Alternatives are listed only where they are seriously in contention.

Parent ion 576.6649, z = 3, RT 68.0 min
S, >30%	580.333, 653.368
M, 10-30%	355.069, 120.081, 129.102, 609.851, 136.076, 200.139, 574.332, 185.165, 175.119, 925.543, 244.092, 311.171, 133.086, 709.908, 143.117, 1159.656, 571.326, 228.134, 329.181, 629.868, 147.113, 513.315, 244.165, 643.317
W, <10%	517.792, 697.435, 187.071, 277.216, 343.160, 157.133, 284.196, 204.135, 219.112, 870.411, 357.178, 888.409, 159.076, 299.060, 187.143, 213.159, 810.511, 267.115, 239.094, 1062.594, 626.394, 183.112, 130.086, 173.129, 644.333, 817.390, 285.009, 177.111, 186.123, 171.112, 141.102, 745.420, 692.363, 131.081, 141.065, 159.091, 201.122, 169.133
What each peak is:
- 580.333: y12++
- 120.081: F immonium
- 129.102: y1-H2O
- 244.092: b3
- 311.171: internal-VPGG
- 1159.656: y12
- 571.326: y12-H2O++
- 329.181: a4
- 629.868: y13++
- 147.113: y1
- 187.071: b2
- 284.196: internal-GIL
- 204.135: y2
- 357.178: b4
- 159.076: a2
- 1062.594: y11
- 130.086: y1-NH3
- 186.123: y2-H2O
- 201.122: y4-NH3++
Candidate peptides: {"ADGILVPGGFGIRGTLGK": "good, 90%"}
Modifications: none
Elemental formula: C78H130N22O22
Precursor mass error: -0.1 ppm
Matched intensity: 38%
Bonds covered: 8 of 17
Source protein: CTP synthase 2 (CTPS2, Q9NRF8)
Residues: 364-381
Taxon: Homo sapiens
Neutral mass: 1726.973 Da

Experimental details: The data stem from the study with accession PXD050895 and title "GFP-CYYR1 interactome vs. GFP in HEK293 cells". Source organism: Homo sapiens. Experimental condition: strain: HEK293; material: cell lysate; extract: GFP-Trap affinity pull-down. Protein digestion was performed with trypsin. Spectra from Q Exactive HF-X, fragmentation method HCD.